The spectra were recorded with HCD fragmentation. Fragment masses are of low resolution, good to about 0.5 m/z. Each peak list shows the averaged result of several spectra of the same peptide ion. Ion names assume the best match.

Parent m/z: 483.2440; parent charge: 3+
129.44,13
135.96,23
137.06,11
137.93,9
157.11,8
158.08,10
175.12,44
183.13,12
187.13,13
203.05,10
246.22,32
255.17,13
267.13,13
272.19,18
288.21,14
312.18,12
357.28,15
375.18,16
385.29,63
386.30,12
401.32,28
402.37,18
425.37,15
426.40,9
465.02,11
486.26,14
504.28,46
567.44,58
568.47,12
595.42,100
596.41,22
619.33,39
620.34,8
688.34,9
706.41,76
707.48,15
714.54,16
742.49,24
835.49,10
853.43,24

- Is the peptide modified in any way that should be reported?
  None to report.

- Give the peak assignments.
  * 175.12 = y1+ +R
* 246.22 = y2+ +A
* 375.18 = y3+ +E
* 504.28 = y4+ +E
* 619.33 = y5+ +D
* 706.41 = y6+ +S
* 853.43 = y7+ +F
* 272.19 = b2+ +DR
* 385.29 = b3+ +L
* 595.42 = b5+ +PL
* 742.49 = b6+ +F
* 486.26 = y4-H2O+
* 688.34 = y6-H2O+
* 255.17 = b2-NH3+
* 567.44 = a5+
* 357.28 = a3+ or y3-H2O+
* 386.30 = b3+ isotope
* 596.41 = b5+ isotope
* 620.34 = y5+ isotope
* 707.48 = y6+ isotope

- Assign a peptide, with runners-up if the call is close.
  DRLPLFSDEEAR
Posterior probability: 99%
Not ruled out: none in contention

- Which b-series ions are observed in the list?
  b2, b3, b5 and b6.

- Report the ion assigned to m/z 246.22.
  Identity of m/z 246.22: y2+ - the last 2 residues (AR), charge 1+.

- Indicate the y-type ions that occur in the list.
  y1, y2, y3, y4, y5, y6 and y7.